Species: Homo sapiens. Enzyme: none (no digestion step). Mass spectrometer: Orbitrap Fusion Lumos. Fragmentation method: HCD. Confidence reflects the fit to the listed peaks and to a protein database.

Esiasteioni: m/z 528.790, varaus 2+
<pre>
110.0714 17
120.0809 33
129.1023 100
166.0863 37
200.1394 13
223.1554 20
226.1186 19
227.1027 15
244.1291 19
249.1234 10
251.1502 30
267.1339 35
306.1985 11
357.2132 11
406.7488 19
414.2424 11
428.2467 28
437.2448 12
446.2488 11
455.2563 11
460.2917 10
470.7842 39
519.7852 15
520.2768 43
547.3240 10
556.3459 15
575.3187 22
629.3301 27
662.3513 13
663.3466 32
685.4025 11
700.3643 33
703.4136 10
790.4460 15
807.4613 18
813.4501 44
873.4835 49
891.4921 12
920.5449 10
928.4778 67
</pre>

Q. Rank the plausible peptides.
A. KDLAKFSTF
ID confidence: 99%

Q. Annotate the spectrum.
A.
120.08 immonium F
166.09 y1
200.14 internal AK
226.12 b2-H2O
227.10 b2-NH3
244.13 b2
249.12 y2-H2O
267.13 y2
357.21 b3
428.25 b4
437.24 b8-H2O^2
446.25 b8^2
460.29 internal LAKF
519.79 precursor-H2O^2
520.28 precursor-NH3^2
556.35 b5
629.33 y5
685.40 b6-H2O
700.36 y6
703.41 b6
790.45 b7
813.45 y7
873.48 b8-H2O
891.49 b8
928.48 y8

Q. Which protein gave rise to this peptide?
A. Biogenesis of lysosome-related organelles complex 1 subunit 5 (BLOC1S5, Q8TDH9), residues 179 to 187.

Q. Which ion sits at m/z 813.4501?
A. The identity of the m/z 813.4501 peak is y7: the last 7 residues (LAKFSTF), charge 1+.

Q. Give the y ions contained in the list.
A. y1, y2, y5, y6, y7 and y8.

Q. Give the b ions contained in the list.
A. b2, b3, b4, b5, b6, b7 and b8.